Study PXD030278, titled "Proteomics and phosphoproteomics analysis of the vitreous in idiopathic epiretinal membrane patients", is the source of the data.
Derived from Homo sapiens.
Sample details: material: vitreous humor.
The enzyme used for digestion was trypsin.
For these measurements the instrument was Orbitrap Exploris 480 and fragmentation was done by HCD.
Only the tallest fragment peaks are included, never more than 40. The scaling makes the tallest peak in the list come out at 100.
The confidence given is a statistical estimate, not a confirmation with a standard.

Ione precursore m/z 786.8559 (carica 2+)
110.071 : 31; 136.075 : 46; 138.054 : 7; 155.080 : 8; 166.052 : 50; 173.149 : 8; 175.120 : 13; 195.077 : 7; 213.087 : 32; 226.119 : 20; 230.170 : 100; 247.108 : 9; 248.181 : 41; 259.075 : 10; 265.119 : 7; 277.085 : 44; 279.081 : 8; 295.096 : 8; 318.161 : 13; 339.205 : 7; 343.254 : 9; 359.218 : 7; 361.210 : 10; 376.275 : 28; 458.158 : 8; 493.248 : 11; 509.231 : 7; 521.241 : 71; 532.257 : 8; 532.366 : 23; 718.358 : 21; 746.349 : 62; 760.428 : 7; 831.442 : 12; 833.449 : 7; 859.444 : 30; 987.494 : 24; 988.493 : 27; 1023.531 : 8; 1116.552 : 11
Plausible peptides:
* [+229.1629]-MC[+57.0215]PQLQQYEM[+15.9949] - 99%
Modifications: a TMT 6/10/11-plex tag on the N-terminus, carbamidomethylation on C2 and oxidation on M10 | Monoisotopic mass: 1571.6985 Da | Precursor error: -0.8 ppm | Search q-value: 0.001 | Protein's organism: Homo sapiens | Order taken from the database: P3-Q4
Fragment matches:
110.071 : 31 none; 136.075 : 46 imm Y; 138.054 : 7 none; 155.080 : 8 none; 166.052 : 50 y1; 173.149 : 8 none; 175.120 : 13 none; 195.077 : 7 none; 213.087 : 32 none; 226.119 : 20 int(PQ); 230.170 : 100 intact tag; 247.108 : 9 none; 248.181 : 41 none; 259.075 : 10 none; 265.119 : 7 none; 277.085 : 44 y2-H2O; 279.081 : 8 none; 295.096 : 8 y2; 318.161 : 13 none; 339.205 : 7 none; 343.254 : 9 none; 359.218 : 7 none; 361.210 : 10 b1; 376.275 : 28 none; 458.158 : 8 y3; 493.248 : 11 a2; 509.231 : 7 none; 521.241 : 71 b2; 532.257 : 8 none; 532.366 : 23 none; 718.358 : 21 a4; 746.349 : 62 b4; 760.428 : 7 none; 831.442 : 12 a5; 833.449 : 7 none; 859.444 : 30 b5; 987.494 : 24 b6; 988.493 : 27 b6 M+1; 1023.531 : 8 none; 1116.552 : 11 none